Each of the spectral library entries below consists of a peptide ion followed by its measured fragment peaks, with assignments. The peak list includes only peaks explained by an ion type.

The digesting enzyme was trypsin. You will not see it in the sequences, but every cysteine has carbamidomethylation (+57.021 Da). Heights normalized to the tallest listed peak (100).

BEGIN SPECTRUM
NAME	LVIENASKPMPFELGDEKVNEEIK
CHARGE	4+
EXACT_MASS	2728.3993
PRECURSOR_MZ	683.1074
| 质荷比 | 相对强度 | 归属 |
| :-: | :-: | :-: |
| 120.081 | 10.8 | imm(F) |
| 129.102 | 36.1 | y1-H2O |
| 130.086 | 8.3 | y1-NH3 |
| 147.113 | 14.9 | y1 |
| 185.165 | 100.0 | a2 |
| 186.087 | 6.0 | int NA |
| 213.159 | 44.9 | b2 |
| 215.139 | 25.0 | int IE-CO |
| 216.133 | 10.4 | int SK |
| 243.133 | 20.8 | int IE |
| 244.093 | 7.3 | int EN |
| 260.196 | 17.0 | y2 |
| 357.176 | 8.5 | int IEN |
| 374.170 | 9.6 | int PFE |
| 428.214 | 6.5 | int IENA |
| 494.768 | 6.1 | y8++ |
| 580.792 | 5.9 | y10++ |
| 632.325 | 10.2 | y5 |
| 637.336 | 12.5 | y11++ |
| 701.860 | 8.3 | y12++ |
| 731.394 | 12.6 | y6 |
| 759.045 | 8.9 | y20+++ |
| 802.060 | 10.4 | y21+++ |
| 823.915 | 39.3 | y14++ |
| 839.754 | 25.9 | y22+++ |
| 859.485 | 6.6 | y7 |
| 937.962 | 33.7 | y16++ |
| 1045.528 | 5.1 | y18++ |
| 1046.025 | 7.8 | y18++ isotope |
| 1129.543 | 5.1 | y20-NH3++ |
| 1138.066 | 6.3 | y20++ |
| 1160.578 | 24.0 | y10 |
| 1273.662 | 8.9 | y11 |
END SPECTRUM
Assignment confidence: near certain, 99%